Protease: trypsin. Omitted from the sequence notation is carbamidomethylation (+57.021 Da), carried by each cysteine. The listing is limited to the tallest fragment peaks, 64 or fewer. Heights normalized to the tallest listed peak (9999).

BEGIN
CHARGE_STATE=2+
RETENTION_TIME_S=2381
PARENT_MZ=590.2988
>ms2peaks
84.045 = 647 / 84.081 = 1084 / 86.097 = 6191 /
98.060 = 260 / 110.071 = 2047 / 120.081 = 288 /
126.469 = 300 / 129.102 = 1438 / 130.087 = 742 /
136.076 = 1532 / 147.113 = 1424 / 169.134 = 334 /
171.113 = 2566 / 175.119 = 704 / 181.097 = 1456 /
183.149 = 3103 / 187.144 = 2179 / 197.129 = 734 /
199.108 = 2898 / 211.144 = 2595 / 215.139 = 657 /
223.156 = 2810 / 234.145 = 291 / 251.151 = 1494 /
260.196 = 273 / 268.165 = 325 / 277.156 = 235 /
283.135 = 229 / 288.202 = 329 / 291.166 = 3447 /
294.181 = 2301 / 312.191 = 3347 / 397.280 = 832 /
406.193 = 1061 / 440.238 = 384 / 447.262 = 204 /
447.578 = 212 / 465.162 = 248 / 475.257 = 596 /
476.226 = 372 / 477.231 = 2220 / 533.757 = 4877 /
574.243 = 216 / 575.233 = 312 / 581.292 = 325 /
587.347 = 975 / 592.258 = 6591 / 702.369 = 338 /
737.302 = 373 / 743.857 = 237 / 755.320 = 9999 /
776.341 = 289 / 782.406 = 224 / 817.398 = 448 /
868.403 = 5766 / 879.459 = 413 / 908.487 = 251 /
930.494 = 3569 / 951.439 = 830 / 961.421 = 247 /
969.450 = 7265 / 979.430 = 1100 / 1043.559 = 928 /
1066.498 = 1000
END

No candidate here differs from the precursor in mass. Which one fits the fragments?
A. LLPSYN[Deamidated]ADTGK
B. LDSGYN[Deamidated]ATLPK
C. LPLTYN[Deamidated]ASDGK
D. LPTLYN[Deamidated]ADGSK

D: LPTLYN[Deamidated]ADGSK. Matching b and y ions: 3 for A, 3 for B, 9 for C and 13 for D.

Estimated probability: 0.99
Interpreted peaks:
755.32  y7
969.45  y9
592.26  y6
86.10  immonium L/I
868.40  y8
533.76  y10(2+)
291.17  y3
312.19  b3
183.15  a2
199.11  int(PT)
211.14  b2
171.11  int(PT-28)
294.18  b3-18
477.23  y5
187.14  int(TL-28)
136.08  immonium Y
181.10  int(PT-18)
129.10  y1-18
147.11  y1
84.08  immonium K-17
406.19  y4
1066.50  y10
951.44  y9-18
130.09  y1-17
197.13  int(TL-18)
215.14  int(TL)
475.26  int(PTLY)
476.23  y9-18(2+)
581.29  precursor-18(2+)
575.23  y6-17
234.15  y2
465.16  int(YN[Deamidated]AD)
277.16  int(LY)
574.24  y6-18